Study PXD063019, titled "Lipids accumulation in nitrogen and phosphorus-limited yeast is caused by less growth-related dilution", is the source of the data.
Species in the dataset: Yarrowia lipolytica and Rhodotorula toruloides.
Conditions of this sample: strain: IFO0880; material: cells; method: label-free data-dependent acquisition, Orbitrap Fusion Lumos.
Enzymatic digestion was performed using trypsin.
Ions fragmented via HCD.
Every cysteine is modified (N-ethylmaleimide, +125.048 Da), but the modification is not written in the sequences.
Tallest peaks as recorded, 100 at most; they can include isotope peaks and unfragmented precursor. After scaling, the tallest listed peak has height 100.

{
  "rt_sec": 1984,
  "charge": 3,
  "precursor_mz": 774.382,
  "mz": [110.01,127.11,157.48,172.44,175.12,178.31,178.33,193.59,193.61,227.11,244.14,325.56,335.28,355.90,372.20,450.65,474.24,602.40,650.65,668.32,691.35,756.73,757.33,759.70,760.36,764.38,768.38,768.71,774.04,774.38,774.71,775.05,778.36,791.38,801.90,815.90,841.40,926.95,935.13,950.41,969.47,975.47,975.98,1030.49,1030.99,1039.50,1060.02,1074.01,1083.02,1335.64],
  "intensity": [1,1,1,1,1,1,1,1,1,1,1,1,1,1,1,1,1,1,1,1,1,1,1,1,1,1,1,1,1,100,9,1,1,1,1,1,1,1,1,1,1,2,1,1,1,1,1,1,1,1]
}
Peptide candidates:
1. SRQPPSSTQPSSSFRPGSFQR [90%]
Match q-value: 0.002
Neutral mass: 2320.124 Da
Assignments:
* 175.12 = y1
* 691.35 = y6
* 791.38 = y14++
* 926.95 = y17++
* 975.47 = y18++
* 650.65 = y18+++
* 1039.50 = y19++
* 244.14 = b2
* 372.20 = b3
* 969.47 = b9
* 815.90 = b15++
* 1074.01 = b20++
* 1335.64 = y12-NH3
* 668.32 = y12-NH3++
* 1030.49 = y19-H2O++
* 1030.99 = y19-NH3++
* 227.11 = b2-NH3
* 768.38 = p-H2O+++
* 774.38 = p+++
* 768.71 = p-H2O+++ isotope
* 774.71 = p+++ isotope
* 775.05 = p+++ 2nd isotope
* 975.98 = y18++ isotope